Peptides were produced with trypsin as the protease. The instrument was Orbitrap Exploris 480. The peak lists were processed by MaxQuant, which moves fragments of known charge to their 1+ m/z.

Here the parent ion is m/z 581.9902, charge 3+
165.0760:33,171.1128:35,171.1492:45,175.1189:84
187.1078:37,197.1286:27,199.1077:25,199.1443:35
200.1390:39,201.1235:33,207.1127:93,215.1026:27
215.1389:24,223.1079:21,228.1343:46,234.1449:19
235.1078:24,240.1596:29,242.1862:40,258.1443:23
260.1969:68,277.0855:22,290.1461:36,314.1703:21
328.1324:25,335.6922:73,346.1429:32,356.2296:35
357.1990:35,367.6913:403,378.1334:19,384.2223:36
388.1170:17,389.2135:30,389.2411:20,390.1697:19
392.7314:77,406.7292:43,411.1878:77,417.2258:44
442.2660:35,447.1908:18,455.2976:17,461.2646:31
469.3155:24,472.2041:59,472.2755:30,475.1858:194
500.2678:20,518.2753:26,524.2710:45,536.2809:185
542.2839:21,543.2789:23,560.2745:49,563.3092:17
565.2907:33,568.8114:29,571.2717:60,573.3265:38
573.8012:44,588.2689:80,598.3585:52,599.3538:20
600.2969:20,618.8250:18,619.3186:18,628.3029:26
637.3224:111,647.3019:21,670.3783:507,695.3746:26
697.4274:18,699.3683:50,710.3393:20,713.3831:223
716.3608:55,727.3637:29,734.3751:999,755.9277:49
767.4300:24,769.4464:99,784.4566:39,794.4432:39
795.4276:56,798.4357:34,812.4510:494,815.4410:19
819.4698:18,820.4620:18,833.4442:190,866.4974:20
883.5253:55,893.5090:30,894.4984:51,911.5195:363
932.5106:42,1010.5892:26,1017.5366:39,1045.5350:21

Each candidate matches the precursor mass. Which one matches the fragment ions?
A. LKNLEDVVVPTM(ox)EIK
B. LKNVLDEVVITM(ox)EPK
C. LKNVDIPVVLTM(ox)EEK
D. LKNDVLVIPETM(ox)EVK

The answer is A, LKNLEDVVVPTM(ox)EIK. Matching b and y ions: 18 for A, 13 for B, 4 for C and 2 for D.

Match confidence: 99%
Fragment annotation: 171.1128 [PT-CO internal], 171.1492 [VV-CO internal], 187.1078 [DV-CO internal], 197.1286 [VP internal], 199.1077 [PT internal], 199.1443 [VV internal], 200.1390 [NL-CO internal], 215.1026 [DV internal], 228.1343 [NL internal], 242.1862 [b2], 260.1969 [y2], 277.0855 [M(ox)E internal], 314.1703 [DVV internal], 328.1324 [PTM(ox)-H2O internal], 335.6922 [y6-CH4SO++], 346.1429 [PTM(ox) internal], 356.2296 [b3], 357.1990 [b6++], 367.6913 [y6++], 378.1334 [TM(ox)E internal], 389.2411 [y3], 390.1697 [M(ox)EI internal], 406.7292 [b7++], 417.2258 [y7++], 469.3155 [b4], 472.2041 [NLED internal], 472.2755 [y4-CH4SO], 475.1858 [PTM(ox)E internal], 565.2907 [y10-NH3++], 573.3265 [y5-CH4SO], 588.2689 [PTM(ox)EI internal], 598.3585 [b5], 637.3224 [y5], 670.3783 [y6-CH4SO], 695.3746 [b6-H2O], 713.3831 [b6], 716.3608 [y6-H2O], 734.3751 [y6], 769.4464 [y7-CH4SO], 784.4566 [a7], 794.4432 [b7-H2O], 795.4276 [b7-NH3], 812.4510 [b7], 815.4410 [y7-H2O], 833.4442 [y7], 883.5253 [a8], 893.5090 [b8-H2O], 894.4984 [b8-NH3], 911.5195 [b8], 932.5106 [y8], 1010.5892 [b9]